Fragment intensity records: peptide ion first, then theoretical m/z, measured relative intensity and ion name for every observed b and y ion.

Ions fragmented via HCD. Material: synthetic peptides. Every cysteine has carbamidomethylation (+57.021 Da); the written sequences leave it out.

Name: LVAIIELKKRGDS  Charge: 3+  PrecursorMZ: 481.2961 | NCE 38
106.050 2 y1
213.160 46 b2
284.197 23 b3
345.698 5 y6++
397.281 3 b4
402.240 23 y7++
434.199 21 y4
466.762 32 y8++
523.304 94 y9++
562.294 51 y5
579.846 33 y10++
615.364 100 y11++
664.898 22 y12++
690.389 63 y6
803.473 65 y7
932.516 89 y8
1045.600 67 y9
1158.684 6 y10

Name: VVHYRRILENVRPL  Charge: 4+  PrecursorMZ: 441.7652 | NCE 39
132.102 36 y1
199.144 12 b2
229.155 100 y2
271.161 7 b6+++
336.203 15 b3
385.256 29 y3
389.565 14 b9+++
406.238 9 b6++
427.579 29 b10+++
460.602 10 b11+++
477.293 6 y8++
484.324 28 y4
499.266 6 b4
512.635 4 b12+++
555.343 7 y9++
583.843 19 b9++
598.367 34 y5
640.865 39 b10++
727.410 17 y6
840.494 12 y7
953.578 6 y8

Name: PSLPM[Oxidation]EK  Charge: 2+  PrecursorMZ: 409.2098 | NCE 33
147.113 21 y1
185.092 36 b2
276.155 10 y2
298.176 5 b3
395.229 3 b4
423.191 8 y3
520.244 100 y4
633.328 15 y5
720.360 35 y6

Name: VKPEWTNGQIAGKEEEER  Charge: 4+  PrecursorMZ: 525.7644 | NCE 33
175.119 13 y1
228.171 21 b2
304.162 19 y2
354.180 2 y9+++
410.196 12 y6++
433.204 8 y3
438.707 37 y7++
454.266 2 b4
456.732 3 b8++
474.225 100 y8++
520.762 1 b9++
530.767 51 y9++
562.247 16 y4
594.796 5 y10++
623.307 21 y11++
624.962 9 y16+++
640.345 3 b5
641.333 2 b12++
667.661 3 y17+++
680.329 20 y12++
691.289 42 y5
730.852 9 y13++
741.393 3 b6
819.384 7 y6
823.892 11 y14++
876.406 35 y7
888.413 4 y15++
912.457 7 b8
936.940 1 y16++
947.443 31 y8
1040.516 6 b9
1060.527 8 y9

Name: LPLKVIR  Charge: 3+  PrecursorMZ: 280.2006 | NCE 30
175.119 43 y1
211.144 15 b2
288.203 22 y2
314.729 4 y5++
363.255 8 y6++
387.271 57 y3
515.366 100 y4
628.450 69 y5

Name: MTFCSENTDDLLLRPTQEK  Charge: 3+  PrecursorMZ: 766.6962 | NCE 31
147.113 18 y1
233.095 32 b2
276.155 6 y2
549.338 7 y9++
602.314 27 y5
606.851 9 y10++
664.364 8 y11++
714.888 18 y12++
758.416 30 y6
771.910 29 y13++
836.431 22 y14++
871.500 36 y7
879.947 100 y15++
959.962 65 y16++
984.584 17 y8
1033.497 39 y17++
1084.020 6 y18++
1097.668 15 y9
1212.695 15 y10
1327.722 10 y11
1428.769 6 y12
1542.812 11 y13

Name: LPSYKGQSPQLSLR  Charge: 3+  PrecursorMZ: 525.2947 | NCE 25
211.144 26 b2
357.219 70 y6++
375.235 17 y3
400.735 9 y7++
431.227 4 b8++
488.319 26 y4
543.783 9 b10++
557.322 13 y10++
616.378 9 y5
638.854 13 y11++
682.370 87 y12++
713.430 22 y6
730.896 100 y13++
800.462 4 y7
861.446 4 b8
985.543 9 y9

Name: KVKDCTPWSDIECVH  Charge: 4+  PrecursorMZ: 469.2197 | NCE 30
156.077 81 y1
208.092 2 y3++
228.171 5 b2
255.145 22 y2
272.613 2 y4++
329.155 13 y5++
339.173 11 b8+++
356.266 2 b3
366.689 3 b6++
415.176 36 y3
471.293 4 b4
487.234 6 b12+++
508.255 22 b8++
544.218 86 y4
551.771 11 b9++
609.285 100 b10++
631.323 2 b5
657.302 17 y5
665.827 3 b11++
732.371 12 b6
772.329 9 y6
829.424 1 b7
859.361 3 y7

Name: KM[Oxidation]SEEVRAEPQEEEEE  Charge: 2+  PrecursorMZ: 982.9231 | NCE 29
148.060 23 y1
276.138 28 b2
277.103 17 y2
363.170 4 b3
406.146 6 y3
492.212 9 b4
535.188 8 y4
538.756 5 b9++
587.282 3 b10++
621.255 11 b5
651.311 23 b11++
664.231 9 y5
715.833 45 b12++
720.323 10 b6
780.354 60 b13++
844.875 89 b14++
845.358 81 y14++
876.424 7 b7
889.342 100 y7
909.397 93 b15++
947.461 9 b8
1018.385 4 y8
1076.504 84 b9
1173.557 3 b10
1245.523 16 y10
1301.615 10 b11
1344.591 9 y11
1430.658 4 b12

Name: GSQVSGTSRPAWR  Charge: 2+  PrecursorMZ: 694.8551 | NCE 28
175.119 100 y1
273.119 59 b3
372.188 26 b4
386.714 15 y6++
459.220 14 b5
509.265 12 y9++
529.288 82 y4
622.828 19 y11++
860.422 55 b9
1017.522 20 y9
1028.512 21 b11
1214.591 75 b12

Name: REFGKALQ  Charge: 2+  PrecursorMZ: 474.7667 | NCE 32
147.076 100 y1
260.160 27 y2
286.151 4 b2
309.672 4 b5++
331.198 13 y3
345.190 28 b6++
401.732 27 b7++
433.219 5 b3
490.241 20 b4
516.314 1 y5
618.336 54 b5
689.373 61 b6
802.457 47 b7

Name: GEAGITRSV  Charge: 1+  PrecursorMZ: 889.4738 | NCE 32
187.071 4 b2
205.118 3 y2
258.108 5 b3
315.130 22 b4
361.219 5 y3
428.214 13 b5
462.267 7 y4
529.262 8 b6
575.351 2 y5
632.373 4 y6
685.363 32 b7
703.410 100 y7
772.395 9 b8
832.452 2 y8